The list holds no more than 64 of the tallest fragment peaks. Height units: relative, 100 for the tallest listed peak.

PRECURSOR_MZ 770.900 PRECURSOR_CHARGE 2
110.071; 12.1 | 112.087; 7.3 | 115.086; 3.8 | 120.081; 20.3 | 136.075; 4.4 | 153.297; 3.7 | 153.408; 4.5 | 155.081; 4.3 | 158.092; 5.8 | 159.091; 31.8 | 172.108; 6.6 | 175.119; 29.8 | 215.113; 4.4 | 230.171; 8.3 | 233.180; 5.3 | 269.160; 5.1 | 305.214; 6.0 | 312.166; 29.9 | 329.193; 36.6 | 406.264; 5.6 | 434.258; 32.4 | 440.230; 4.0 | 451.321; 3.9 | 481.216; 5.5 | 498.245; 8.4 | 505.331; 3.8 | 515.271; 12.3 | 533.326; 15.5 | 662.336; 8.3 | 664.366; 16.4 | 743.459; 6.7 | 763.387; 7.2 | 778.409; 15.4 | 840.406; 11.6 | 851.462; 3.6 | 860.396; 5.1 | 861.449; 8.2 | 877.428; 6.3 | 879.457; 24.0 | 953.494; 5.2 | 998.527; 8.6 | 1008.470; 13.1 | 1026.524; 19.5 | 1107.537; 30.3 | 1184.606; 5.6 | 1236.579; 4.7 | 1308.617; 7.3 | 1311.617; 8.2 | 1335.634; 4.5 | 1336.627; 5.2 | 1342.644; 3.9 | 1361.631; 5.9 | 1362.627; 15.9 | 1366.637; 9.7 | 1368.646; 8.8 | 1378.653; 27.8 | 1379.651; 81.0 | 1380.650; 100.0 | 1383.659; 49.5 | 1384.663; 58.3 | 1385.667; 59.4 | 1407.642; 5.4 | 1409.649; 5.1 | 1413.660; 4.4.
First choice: [TMTpro]-EVMNTFWPGR (prob. 99%)
Modifications: a TMTpro tag on the N-terminus | Molecular formula: C64[13C]7H106N16[15N]2O18S | Bond coverage: 8 of 9 | From protein: Sacsin (SACS, Q9NZJ4) | Species: Homo sapiens | Order taken from the database: P8-G9
Fragment annotation:
- 112.09: immonium R-NH3
- 120.08: immonium F
- 158.09: y1-NH3
- 159.09: immonium W
- 175.12: y1
- 215.11: y2-NH3
- 305.21: intact tag
- 312.17: y3-NH3
- 329.19: y3
- 406.26: a1
- 434.26: b1
- 498.25: y4-NH3
- 505.33: a2
- 515.27: y4
- 533.33: b2
- 662.34: y5
- 664.37: b3
- 763.39: y6
- 778.41: b4
- 851.46: a5
- 860.40: y7-NH3
- 861.45: b5-H2O
- 877.43: y7
- 879.46: b5
- 998.53: a6
- 1008.47: y8
- 1026.52: b6
- 1107.54: y9

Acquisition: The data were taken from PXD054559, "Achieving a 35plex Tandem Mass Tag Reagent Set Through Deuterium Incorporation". Sample species: Homo sapiens. The study extends TMTpro isobaric tagging to a 35-plex set by adding deuterium-containing reporter variants, normalising non-deuterated and deuterated channels as separate sub-plexes joined by a bridge channel. The approach was applied to compare protein expression between human cell lines and to a cysteine chemoproteomics experiment for compounds binding Pin1 cysteine-113. The sample: material: cells. enzyme=trypsin. Fragmented using HCD.